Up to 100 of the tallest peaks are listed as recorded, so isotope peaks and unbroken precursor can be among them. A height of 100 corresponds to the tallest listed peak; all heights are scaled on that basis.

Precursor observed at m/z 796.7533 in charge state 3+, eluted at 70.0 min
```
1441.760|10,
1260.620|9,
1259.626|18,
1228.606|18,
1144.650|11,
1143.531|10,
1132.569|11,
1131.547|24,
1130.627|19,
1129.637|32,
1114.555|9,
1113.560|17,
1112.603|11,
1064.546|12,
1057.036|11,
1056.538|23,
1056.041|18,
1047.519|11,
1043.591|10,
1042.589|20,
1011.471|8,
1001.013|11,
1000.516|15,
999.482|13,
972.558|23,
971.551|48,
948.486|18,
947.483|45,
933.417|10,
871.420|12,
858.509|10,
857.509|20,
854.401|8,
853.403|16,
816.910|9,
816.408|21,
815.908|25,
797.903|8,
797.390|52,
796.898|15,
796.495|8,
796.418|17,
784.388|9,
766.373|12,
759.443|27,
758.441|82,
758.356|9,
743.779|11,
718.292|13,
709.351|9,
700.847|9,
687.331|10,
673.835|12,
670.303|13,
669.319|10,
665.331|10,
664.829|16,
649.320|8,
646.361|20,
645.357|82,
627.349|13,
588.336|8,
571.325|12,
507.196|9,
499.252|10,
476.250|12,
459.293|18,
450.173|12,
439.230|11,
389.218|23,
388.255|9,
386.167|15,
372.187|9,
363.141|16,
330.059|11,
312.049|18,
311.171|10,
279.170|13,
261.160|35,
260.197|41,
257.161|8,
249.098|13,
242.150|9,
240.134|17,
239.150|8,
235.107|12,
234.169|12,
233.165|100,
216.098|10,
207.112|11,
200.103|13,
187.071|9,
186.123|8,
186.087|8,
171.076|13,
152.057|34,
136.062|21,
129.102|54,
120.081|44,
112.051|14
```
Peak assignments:
  120.081 imm F
  186.087 internal AN
  187.071 internal GE
  200.103 internal AQ
  216.098 internal QS
  233.165 a2
  234.169 a2 13C
  242.150 internal IQ
  257.161 internal QK
  260.197 y2
  261.160 b2
  372.187 b3-NH3
  386.167 internal GEAQ
  388.255 y3
  389.218 b3
  459.293 y4
  476.250 b4
  571.325 b5-H2O
  588.336 y5
  627.349 y6-H2O
  645.357 y6
  646.361 y6 13C
  664.829 b12-H2O²⁺
  665.331 b12-H2O²⁺ 13C
  673.835 b12²⁺
  709.351 b13²⁺
  758.441 y7
  759.443 y7 13C
  766.373 b14²⁺
  815.908 b15²⁺
  816.408 b15²⁺ 13C
  816.910 b15²⁺ 13C2
  857.509 y8
  858.509 y8 13C
  947.483 b8
  948.486 b8 13C
  971.551 y9
  972.558 y9 13C
  1000.516 y19²⁺
  1001.013 y19²⁺ 13C
  1042.589 y10
  1043.591 y10 13C
  1064.546 y20²⁺
  1112.603 y11-NH3
  1113.560 b10-H2O
  1114.555 b10-H2O 13C
  1259.626 b11
  1260.620 b11 13C
  1441.760 y14
Proposed peptides:
#1 FIQSLKDDPSQSANVLGEAQKL, 0.99
Modified residues: none | Elemental formula: C104H170N28O36 | Calculated mass: 2387.2333 Da | Mass error: +2.0 ppm | From protein: Immunoglobulin G-binding protein A (spa, P38507) | Residues: 64-85 | Precursor neutral mass: 2387.238 Da | Stretches of unproven order: F1-I2, L5-D8, P9-Q11, K21-L22

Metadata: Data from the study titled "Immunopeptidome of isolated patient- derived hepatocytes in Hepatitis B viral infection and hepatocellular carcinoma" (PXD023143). Sample source (organism): Homo sapiens. The analysis was done without digesting the sample with a protease. Instrument: Orbitrap Fusion Lumos, HCD.